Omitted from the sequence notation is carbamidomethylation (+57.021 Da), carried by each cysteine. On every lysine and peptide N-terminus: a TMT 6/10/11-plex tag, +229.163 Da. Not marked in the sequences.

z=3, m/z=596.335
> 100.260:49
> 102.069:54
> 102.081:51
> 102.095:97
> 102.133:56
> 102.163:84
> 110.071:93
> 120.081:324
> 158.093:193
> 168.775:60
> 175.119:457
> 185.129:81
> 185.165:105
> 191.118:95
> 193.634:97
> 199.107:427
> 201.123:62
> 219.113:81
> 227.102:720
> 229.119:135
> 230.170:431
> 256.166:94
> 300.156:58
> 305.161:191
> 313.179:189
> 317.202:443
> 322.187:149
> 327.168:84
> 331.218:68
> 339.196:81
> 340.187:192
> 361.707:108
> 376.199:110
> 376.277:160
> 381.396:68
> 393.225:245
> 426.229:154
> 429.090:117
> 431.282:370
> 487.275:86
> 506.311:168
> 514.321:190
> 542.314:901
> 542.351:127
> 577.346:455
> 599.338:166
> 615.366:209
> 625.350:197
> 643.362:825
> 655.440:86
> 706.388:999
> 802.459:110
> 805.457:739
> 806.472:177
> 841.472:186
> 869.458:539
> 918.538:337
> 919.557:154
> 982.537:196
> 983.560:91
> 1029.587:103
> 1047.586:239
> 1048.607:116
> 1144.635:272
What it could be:
1. SPQTPELVEALAFR	99%
Molecular formula: C78[13C]4H132N19[15N]O24 | Theoretical neutral mass: 1785.9828 Da | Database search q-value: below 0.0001 | Neutral mass: 1785.983 Da | Order not shown by the fragments: P2-Q3
Peak labels: 175.119 y1, 322.187 y2, 393.225 y3, 506.311 y4, 577.346 y5, 706.388 y6, 805.457 y7, 918.538 y8, 1047.586 y9, 1144.635 y10, 317.202 b1, 542.314 b3, 643.362 b4, 869.458 b6, 982.537 b7, 158.093 y1-NH3, 305.161 y2-NH3, 376.199 y3-NH3, 625.350 b4-H2O, 514.321 a3, 615.366 a4, 185.129 internal AL, 191.118 internal AF-CO, 199.107 internal TP, 201.123 internal VE-CO, 219.113 internal AF, 227.102 internal PE, 229.119 internal VE, 256.166 internal ALA, 300.156 internal VEA, 327.168 internal PQT, 340.187 internal PEL, 120.081 imm. F, 230.170 tag ion

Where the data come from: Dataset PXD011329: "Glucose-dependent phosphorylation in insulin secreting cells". The sample under study is from Rattus norvegicus. The protease here was trypsin. Instrument used: LTQ Orbitrap Elite.